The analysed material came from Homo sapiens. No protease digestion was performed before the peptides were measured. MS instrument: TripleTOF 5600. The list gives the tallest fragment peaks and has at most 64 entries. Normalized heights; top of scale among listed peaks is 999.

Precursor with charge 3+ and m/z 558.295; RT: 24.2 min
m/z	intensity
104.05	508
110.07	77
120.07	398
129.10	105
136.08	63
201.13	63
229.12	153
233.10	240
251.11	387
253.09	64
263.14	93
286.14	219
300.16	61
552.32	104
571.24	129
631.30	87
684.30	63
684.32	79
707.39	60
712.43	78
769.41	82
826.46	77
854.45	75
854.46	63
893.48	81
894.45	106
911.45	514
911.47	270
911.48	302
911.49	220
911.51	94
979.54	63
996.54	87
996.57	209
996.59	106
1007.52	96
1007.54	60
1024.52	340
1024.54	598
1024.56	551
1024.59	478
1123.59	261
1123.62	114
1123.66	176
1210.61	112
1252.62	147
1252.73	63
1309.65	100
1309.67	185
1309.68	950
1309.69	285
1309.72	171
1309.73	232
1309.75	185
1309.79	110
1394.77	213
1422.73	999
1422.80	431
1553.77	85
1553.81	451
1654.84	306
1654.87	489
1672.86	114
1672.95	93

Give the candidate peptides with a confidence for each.
KVIHDNFGIVEGLMT (99%)

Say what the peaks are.
104.05 (imm M); 110.07 (imm H); 120.07 (y1); 233.10 (y2-H2O); 251.11 (y2); 286.14 (internal-VEG); 300.16 (internal-EGL); 631.30 (y6-H2O); 707.39 (b6); 826.46 (a7); 854.45 (b7); 893.48 (b8-H2O); 894.45 (b8-NH3); 911.47 (b8); 996.57 (a9); 1007.52 (b9-NH3); 1024.56 (b9); 1123.62 (b10); 1309.69 (b12); 1553.81 (b14)

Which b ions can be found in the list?
b6, b7, b8, b9, b10, b12 and b14.

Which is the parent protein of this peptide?
Glyceraldehyde-3-phosphate dehydrogenase (GAPDH, P04406), residues 162 to 176.

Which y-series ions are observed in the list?
y1 and y2.